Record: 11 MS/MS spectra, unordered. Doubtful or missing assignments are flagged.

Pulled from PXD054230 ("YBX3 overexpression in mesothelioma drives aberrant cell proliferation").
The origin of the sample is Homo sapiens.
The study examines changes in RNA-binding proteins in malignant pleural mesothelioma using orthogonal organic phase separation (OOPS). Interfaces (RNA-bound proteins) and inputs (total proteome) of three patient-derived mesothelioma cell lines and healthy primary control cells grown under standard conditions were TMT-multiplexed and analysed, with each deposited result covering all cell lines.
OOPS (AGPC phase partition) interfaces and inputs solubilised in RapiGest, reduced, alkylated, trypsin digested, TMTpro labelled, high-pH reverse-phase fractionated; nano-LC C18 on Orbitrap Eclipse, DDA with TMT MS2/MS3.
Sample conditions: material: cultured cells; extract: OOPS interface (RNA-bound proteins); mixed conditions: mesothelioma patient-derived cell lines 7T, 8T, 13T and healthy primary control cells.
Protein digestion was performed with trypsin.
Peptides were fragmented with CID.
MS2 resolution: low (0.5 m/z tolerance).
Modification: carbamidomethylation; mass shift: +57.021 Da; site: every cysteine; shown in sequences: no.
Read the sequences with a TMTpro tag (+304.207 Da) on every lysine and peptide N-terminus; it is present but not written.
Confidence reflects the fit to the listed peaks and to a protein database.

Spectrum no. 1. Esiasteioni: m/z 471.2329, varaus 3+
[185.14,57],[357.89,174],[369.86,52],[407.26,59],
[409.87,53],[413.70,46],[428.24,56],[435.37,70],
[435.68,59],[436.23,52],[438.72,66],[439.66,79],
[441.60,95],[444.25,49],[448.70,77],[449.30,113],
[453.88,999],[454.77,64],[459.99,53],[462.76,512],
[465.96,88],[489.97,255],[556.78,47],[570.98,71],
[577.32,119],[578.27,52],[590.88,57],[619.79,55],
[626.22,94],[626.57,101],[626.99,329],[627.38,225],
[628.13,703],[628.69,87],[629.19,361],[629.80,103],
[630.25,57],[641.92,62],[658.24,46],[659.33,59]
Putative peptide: SGQCSCRPR 90%
Chemical formula: C48[13C]7H95N19[15N]2O18S2
Theoretical neutral mass: 1410.6781 Da
Bond coverage: 4 of 8
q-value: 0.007
Protein match: Laminin subunit alpha-5 (LAMA5, O15230)
Fragment ions:
  577.32 b3
  449.30 b2
  570.98 b7^2
  428.24 y3
  578.27 b3 isotope

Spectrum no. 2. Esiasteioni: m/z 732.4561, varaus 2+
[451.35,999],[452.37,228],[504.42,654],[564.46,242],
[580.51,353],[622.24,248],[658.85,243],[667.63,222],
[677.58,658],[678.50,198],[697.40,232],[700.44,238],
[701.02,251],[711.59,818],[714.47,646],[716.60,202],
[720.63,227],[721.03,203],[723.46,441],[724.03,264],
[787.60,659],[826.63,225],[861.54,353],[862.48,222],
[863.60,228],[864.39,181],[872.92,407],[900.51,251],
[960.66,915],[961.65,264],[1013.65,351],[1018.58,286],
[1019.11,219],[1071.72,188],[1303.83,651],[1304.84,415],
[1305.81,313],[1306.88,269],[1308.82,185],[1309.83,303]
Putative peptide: AQAPDILK 90%
Chemical formula: C54[13C]14H116N12[15N]4O18
Theoretical neutral mass: 1462.9005 Da
Bond coverage: 4 of 7
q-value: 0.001
Protein match: Sodium-dependent phosphate transport protein 2C (SLC34A3, Q8N130)
Fragment ions:
  451.35 y1
  960.66 y6
  787.60 b5
  677.58 y3
  504.42 b2
  723.46 precursor-18^2
  1013.65 b7
  961.65 y6 isotope
  900.51 b6
  564.46 y2
  452.37 y1 isotope
  678.50 y3 isotope
  1071.72 y7-17

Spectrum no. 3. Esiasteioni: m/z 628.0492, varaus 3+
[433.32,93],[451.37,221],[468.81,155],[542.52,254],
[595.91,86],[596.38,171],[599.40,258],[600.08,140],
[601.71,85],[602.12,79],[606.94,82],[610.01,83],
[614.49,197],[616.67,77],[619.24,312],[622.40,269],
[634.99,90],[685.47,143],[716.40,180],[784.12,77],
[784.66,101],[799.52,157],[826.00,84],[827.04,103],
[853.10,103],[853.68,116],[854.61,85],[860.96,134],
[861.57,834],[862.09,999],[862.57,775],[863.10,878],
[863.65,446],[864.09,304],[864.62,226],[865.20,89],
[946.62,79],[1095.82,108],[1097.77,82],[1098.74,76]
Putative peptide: KQAFNAYK 99%
Chemical formula: C69[13C]21H143N15[15N]6O21
Theoretical neutral mass: 1881.1294 Da
Bond coverage: 5 of 7
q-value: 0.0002
Fragment ions:
  622.40 precursor-18^3
  599.40 b5^2
  542.52 b4^2
  451.37 y1
  614.49 y2
  716.40 b7^2
  596.38 y2-18
  799.52 y4
  468.81 b3^2
  685.47 y3
  433.32 y1-18 or b2^2
  634.99 b6^2
  946.62 y5

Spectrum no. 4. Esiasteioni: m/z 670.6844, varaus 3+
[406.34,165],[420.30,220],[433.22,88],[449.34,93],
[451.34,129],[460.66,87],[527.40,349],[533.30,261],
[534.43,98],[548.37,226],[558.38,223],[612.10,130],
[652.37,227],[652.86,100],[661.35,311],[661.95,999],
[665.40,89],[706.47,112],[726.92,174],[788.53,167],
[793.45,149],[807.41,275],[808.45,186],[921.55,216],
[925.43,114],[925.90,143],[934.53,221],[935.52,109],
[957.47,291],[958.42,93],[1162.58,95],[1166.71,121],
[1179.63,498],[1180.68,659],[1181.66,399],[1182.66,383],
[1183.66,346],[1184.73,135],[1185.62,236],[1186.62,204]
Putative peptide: QVQQHQGNLDASGPAR 90%
Chemical formula: C77[13C]7H137N27[15N]2O28
Theoretical neutral mass: 2009.0363 Da
Bond coverage: 5 of 15
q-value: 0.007
Protein match: Cytochrome P450 2S1 (CYP2S1, Q96SQ9)
Fragment ions:
  527.40 b6^2
  957.47 y10
  558.38 y6
  726.92 b10^2
  788.53 b4
  612.10 y12^2
  925.43 b5
  958.42 y10 isotope
  433.22 b1

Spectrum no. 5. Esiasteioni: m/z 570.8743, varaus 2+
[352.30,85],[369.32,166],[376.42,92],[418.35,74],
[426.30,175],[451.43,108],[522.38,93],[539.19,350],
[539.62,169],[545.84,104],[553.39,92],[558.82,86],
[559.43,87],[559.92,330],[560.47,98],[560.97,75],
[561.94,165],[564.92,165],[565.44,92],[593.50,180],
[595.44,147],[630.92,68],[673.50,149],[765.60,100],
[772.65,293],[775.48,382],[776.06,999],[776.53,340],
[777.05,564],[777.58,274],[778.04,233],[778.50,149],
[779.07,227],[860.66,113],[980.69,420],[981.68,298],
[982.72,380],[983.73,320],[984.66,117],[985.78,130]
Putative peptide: AALLVPPR 90%
Chemical formula: C47[13C]7H94N12[15N]2O12
Theoretical neutral mass: 1139.7351 Da
Bond coverage: 4 of 7
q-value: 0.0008
Protein match: Plakophilin-2 (PKP2, Q99959)
Fragment ions:
  772.65 b5
  369.32 y3
  561.94 precursor-18^2
  673.50 b4
  765.60 y7
  560.47 b3
  376.42 b1
  352.30 y3-17

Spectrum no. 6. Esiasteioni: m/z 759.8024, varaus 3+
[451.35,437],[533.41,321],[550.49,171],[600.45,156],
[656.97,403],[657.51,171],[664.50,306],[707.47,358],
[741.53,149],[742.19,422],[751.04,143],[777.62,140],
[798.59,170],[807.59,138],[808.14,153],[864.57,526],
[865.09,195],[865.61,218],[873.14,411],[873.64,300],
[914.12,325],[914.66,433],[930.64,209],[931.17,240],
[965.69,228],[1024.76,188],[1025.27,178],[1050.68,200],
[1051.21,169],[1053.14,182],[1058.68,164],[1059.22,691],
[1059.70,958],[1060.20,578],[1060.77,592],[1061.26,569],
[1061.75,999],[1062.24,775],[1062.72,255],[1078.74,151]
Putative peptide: IDFSKLTSLNVK 99%
Chemical formula: C86[13C]21H180N18[15N]6O28
Theoretical neutral mass: 2276.3926 Da
Bond coverage: 9 of 11
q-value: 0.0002
Fragment ions:
  864.57 y5
  451.35 y1
  742.19 b8-18^2
  873.14 y10^2
  656.97 b6^2
  707.47 b7^2
  914.12 b11^2
  533.41 b2
  664.50 y3
  965.69 y6
  930.64 y11^2
  550.49 y2
  798.59 b9-18^2
  600.45 b5^2
  1078.74 y7
  751.04 b8^2
  777.62 y4
  807.59 b9^2

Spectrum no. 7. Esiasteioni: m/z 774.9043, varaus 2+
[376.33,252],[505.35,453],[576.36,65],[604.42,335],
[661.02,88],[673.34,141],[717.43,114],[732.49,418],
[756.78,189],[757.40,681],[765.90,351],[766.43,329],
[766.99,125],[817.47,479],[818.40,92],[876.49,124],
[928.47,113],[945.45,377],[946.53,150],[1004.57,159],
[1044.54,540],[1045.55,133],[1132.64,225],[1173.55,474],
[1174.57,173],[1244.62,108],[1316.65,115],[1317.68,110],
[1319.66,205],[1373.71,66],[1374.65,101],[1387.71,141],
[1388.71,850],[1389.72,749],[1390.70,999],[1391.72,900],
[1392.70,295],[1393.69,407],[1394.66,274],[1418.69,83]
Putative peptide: AEVQGSGAQGGAGR 99%
Chemical formula: C56[13C]7H106N20[15N]2O23
Theoretical neutral mass: 1547.7977 Da
Bond coverage: 8 of 13
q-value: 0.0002
Protein match: 3'-5' exoribonuclease HELZ2 (HELZ2, Q9BYK8)
Fragment ions:
  1044.54 y12
  817.47 y10
  1173.55 y13
  505.35 b2
  732.49 b4
  945.45 y11
  765.90 precursor-18^2
  604.42 b3
  376.33 b1
  1132.64 b9
  1174.57 y13 isotope
  1004.57 b8
  946.53 y11 isotope
  673.34 y8
  1045.55 y12 isotope
  876.49 b6
  928.47 y11-17
  1374.65 b13
  818.40 y10 isotope
  576.36 a3

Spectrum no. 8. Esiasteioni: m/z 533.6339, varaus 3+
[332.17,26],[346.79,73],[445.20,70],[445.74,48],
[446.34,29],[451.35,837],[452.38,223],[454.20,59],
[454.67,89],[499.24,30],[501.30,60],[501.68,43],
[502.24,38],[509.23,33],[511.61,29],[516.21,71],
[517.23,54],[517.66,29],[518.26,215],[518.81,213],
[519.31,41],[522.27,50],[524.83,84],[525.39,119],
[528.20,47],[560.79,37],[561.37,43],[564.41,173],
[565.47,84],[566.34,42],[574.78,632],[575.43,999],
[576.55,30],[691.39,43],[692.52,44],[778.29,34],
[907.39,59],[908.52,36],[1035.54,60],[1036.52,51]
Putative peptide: QEESEQIK 99%
Chemical formula: C56[13C]14H117N13[15N]4O24
Theoretical neutral mass: 1597.8808 Da
Bond coverage: 5 of 7
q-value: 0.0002
Protein match: Keratin, type II cytoskeletal 7 (KRT7, P08729)
Fragment ions:
  451.35 y1
  574.78 b7^2
  452.38 y1 isotope
  518.26 b6^2
  564.41 y2
  565.47 y2 isotope
  1035.54 b6
  454.20 b5^2
  907.39 b5
  692.52 y3
  691.39 b3
  778.29 b4
  509.23 b6-18^2

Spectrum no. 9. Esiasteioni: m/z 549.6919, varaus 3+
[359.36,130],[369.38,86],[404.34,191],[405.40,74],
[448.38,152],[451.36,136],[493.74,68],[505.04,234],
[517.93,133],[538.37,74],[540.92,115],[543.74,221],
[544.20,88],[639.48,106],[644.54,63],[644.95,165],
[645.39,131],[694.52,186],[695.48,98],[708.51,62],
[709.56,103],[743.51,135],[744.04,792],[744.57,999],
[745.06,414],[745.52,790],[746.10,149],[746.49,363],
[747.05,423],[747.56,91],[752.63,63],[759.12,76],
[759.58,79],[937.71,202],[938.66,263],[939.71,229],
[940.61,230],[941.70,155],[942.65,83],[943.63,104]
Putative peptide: KASLTSK 45%; KASITSK 45%
Fragment ions for the first candidate:
  505.04 b4^2
  543.74 precursor-18^3
  448.38 b3^2
  451.36 y1
  639.48 y3
  709.56 a1
  369.38 b1^2
  538.37 y2
  752.63 y4

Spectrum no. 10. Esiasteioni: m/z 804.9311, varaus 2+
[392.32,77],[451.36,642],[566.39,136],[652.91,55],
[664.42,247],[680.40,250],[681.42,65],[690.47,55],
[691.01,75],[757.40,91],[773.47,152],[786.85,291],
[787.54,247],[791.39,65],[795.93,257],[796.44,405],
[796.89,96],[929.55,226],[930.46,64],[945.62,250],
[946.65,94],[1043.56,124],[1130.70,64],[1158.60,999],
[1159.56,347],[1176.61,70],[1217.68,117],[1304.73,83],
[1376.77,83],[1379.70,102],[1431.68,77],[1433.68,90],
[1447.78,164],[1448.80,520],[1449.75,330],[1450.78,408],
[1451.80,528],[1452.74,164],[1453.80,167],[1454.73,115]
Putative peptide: SSGQHQNDK 99%
Chemical formula: C54[13C]14H111N17[15N]4O23
Theoretical neutral mass: 1607.8513 Da
Bond coverage: 6 of 8
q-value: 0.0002
Protein match: Basigin (BSG, P35613)
Fragment ions:
  1158.60 b8
  451.36 y1 or a2
  1159.56 b8 isotope
  795.93 precursor-18^2
  680.40 y3
  945.62 y5
  664.42 b4
  929.55 b6
  773.47 a5
  566.39 y2
  1043.56 b7
  1217.68 y8
  946.65 y5 isotope
  392.32 b1
  791.39 y4-17
  681.42 y3 isotope
  930.46 b6 isotope
  1130.70 y7

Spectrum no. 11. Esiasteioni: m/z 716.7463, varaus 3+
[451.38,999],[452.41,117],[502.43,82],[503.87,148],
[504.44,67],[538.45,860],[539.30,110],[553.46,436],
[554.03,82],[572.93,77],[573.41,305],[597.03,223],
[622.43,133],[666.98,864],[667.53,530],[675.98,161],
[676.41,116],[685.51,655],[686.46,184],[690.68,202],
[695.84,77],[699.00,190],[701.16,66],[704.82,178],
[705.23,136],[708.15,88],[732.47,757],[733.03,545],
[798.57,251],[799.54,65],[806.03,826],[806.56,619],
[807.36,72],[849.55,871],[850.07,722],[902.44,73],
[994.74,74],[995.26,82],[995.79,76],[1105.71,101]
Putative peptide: AFQQNLVSSALFSK 90%
Chemical formula: C86[13C]14H160N20[15N]4O27
Theoretical neutral mass: 2147.2236 Da
Bond coverage: 7 of 13
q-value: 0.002
Protein match: Dystonin (DST, Q03001)
Fragment ions:
  451.38 y1
  849.55 b13^2
  666.98 b10-18^2
  538.45 y2
  806.03 b12^2
  732.47 b11^2
  685.51 y3
  553.46 b7^2
  798.57 y4
  597.03 b8^2
  686.46 y3 isotope
  675.98 b10^2
  503.87 b6^2
  452.41 y1 isotope
  539.30 y2 isotope
  1105.71 b7
  799.54 y4 isotope